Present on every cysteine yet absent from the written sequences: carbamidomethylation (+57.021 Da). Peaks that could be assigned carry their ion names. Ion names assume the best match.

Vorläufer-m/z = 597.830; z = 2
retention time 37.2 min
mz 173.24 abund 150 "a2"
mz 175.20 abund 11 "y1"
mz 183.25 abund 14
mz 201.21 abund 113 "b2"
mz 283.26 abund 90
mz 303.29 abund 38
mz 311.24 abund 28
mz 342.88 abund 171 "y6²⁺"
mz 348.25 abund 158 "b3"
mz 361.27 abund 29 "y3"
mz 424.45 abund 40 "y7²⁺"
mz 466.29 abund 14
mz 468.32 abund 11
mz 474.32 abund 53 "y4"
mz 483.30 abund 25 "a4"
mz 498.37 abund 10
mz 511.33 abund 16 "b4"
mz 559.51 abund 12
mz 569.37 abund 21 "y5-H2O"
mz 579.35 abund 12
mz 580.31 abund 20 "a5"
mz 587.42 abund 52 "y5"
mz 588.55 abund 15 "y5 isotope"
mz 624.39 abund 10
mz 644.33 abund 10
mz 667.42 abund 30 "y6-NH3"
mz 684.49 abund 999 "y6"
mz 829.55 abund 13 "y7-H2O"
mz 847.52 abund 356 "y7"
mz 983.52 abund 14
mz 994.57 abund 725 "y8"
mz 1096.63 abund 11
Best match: SIFYPILGER, very high, 99%
Modifications: none | Order taken from the database: S1-I2, G8-E9

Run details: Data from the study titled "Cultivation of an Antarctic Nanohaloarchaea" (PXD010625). Recorded for this sample: run type: fraction series; organism: Candidatus Nanohaloarchaeum antarcticus with Halorubrum lacusprofundi (enrichment co-culture); material: cells (whole cell protein extract); extract: SDS-PAGE gel slice, in-gel trypsin digest; fraction: gel slice 52-95 kDa. Digest: trypsin. The instrument used was Orbitrap Fusion Lumos. Fragment masses are of low resolution, good to about 0.5 m/z.